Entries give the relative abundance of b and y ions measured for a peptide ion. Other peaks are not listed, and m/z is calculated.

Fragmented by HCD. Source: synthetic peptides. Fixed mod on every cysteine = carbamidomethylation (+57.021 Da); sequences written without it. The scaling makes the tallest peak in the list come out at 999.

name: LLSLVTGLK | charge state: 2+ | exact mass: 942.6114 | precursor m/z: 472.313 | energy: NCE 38
m/z, интенсивность, отнесение
147.113, 440, y1
227.175, 370, b2
260.197, 260, y2
314.207, 160, b3
317.218, 549, y3
418.266, 999, y4
517.334, 430, y5
630.419, 120, y6
717.451, 749, y7
830.535, 130, y8

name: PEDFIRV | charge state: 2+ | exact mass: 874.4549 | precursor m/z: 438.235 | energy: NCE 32
m/z, интенсивность, отнесение
118.086, 20, y1
227.103, 140, b2
274.187, 50, y2
342.130, 90, b3
379.695, 40, b6++
387.271, 70, y3
489.198, 30, b4
534.340, 410, y4
649.367, 749, y5
778.409, 999, y6

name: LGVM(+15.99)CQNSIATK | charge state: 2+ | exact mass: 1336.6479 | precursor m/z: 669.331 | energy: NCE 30
m/z, интенсивность, отнесение
147.113, 360, y1
171.113, 140, b2
248.160, 470, y2
270.181, 290, b3
319.198, 729, y3
417.217, 260, b4
432.282, 120, y4
461.227, 20, y8++
519.314, 230, y5
534.744, 749, y9++
577.247, 30, b5
584.278, 290, y10++
612.789, 160, y11++
633.357, 370, y6
705.306, 30, b6
761.415, 370, y7
819.349, 30, b7
906.381, 50, b8
921.446, 999, y8
1019.465, 40, b9
1068.481, 490, y9
1090.502, 40, b10
1224.571, 100, y11

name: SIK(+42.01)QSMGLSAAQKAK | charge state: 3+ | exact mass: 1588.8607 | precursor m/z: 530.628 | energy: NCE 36
m/z, интенсивность, отнесение
147.113, 200, y1
201.123, 230, b2
218.150, 200, y2
273.174, 40, y5++
308.692, 40, y6++
346.245, 250, y3
352.208, 150, y7++
371.229, 240, b3
437.261, 70, y9++
474.303, 190, y4
545.341, 519, y5
546.298, 40, y11++
586.320, 210, b5
616.378, 430, y6
695.380, 250, y13++
703.410, 999, y7
774.381, 70, b7
816.494, 190, y8
873.515, 639, y9
1004.556, 170, y10
1091.588, 440, y11

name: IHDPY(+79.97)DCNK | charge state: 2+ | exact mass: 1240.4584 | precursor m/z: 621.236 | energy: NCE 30
m/z, интенсивность, отнесение
147.113, 140, y1
251.150, 559, b2
366.177, 480, b3
421.186, 120, y3
536.213, 40, y4
564.694, 689, y8++
821.287, 30, b6
876.296, 999, y6
991.323, 649, y7

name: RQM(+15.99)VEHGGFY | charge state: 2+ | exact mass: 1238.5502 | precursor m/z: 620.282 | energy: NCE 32
m/z, интенсивность, отнесение
182.081, 120, y1
285.167, 30, b2
329.150, 190, y2
399.190, 500, b6++
427.701, 529, b7++
432.202, 40, b3
443.193, 30, y4
456.211, 999, b8++
529.745, 220, b9++
531.271, 110, b4
580.251, 160, y5
660.313, 500, b5
709.294, 30, y6
797.372, 200, b6
854.394, 30, b7
911.415, 60, b8
1058.484, 20, b9

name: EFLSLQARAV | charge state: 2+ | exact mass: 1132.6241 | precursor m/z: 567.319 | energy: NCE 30
m/z, интенсивность, отнесение
118.086, 120, y1
189.123, 80, y2
277.118, 450, b2
329.206, 30, y6++
345.224, 90, y3
372.722, 30, y7++
390.202, 50, b3
416.262, 370, y4
429.264, 80, y8++
477.234, 30, b4
544.320, 719, y5
657.404, 460, y6
744.436, 999, y7
857.520, 559, y8
945.515, 30, b8

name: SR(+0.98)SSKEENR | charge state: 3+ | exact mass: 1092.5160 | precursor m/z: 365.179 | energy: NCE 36
m/z, интенсивность, отнесение
175.119, 200, y1
289.162, 340, y2
338.175, 230, y5++
381.691, 80, y6++
418.204, 360, y3
425.207, 80, y7++
547.247, 999, y4
675.342, 240, y5
762.374, 100, y6
849.406, 30, y7

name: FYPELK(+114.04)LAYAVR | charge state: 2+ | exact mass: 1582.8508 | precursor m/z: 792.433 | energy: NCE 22
m/z, интенсивность, отнесение
175.119, 30, y1
311.139, 30, b2
345.224, 20, y3
508.288, 30, y4
579.325, 30, y5
637.367, 999, y10++
650.318, 20, b5
692.409, 30, y6
718.898, 20, y11++
892.456, 20, b6
934.547, 30, y7
1005.540, 20, b7
1047.631, 20, y8
1076.578, 30, b8
1176.674, 10, y9
1239.641, 10, b9
1273.726, 110, y10
1310.678, 10, b10
1409.746, 20, b11